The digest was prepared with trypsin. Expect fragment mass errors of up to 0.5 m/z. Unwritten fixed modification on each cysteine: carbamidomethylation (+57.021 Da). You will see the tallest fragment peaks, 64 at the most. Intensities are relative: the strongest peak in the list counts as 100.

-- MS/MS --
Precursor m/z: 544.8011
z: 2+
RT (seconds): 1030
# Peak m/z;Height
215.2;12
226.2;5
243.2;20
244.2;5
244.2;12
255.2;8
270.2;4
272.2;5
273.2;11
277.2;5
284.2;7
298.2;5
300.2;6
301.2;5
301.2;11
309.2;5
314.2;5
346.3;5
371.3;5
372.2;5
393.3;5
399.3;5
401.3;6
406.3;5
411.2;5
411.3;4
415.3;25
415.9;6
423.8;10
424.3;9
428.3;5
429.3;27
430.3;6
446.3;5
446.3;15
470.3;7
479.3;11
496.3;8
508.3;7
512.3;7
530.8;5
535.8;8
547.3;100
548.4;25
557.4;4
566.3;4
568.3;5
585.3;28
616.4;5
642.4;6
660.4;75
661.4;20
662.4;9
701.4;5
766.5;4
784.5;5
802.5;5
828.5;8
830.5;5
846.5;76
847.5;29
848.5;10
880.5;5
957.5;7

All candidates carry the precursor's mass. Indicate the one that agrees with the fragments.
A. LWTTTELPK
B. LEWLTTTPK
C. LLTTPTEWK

Pick B, LEWLTTTPK.

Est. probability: 0.99
What each peak is:
ion	m/z
a2	215.2
b2	243.2
y2	244.2
a3	401.3
b3-18	411.2
y7^2	423.8
y4-18	428.3
b3	429.3
b3 M+1	430.3
y4	446.3
y8-18^2	479.3
parent-18^2	535.8
y5	547.3
y5 M+1	548.4
y6-18	642.4
y6	660.4
y6 M+1	661.4
y7-18	828.5
y7	846.5
y7 M+1	847.5
y8-18	957.5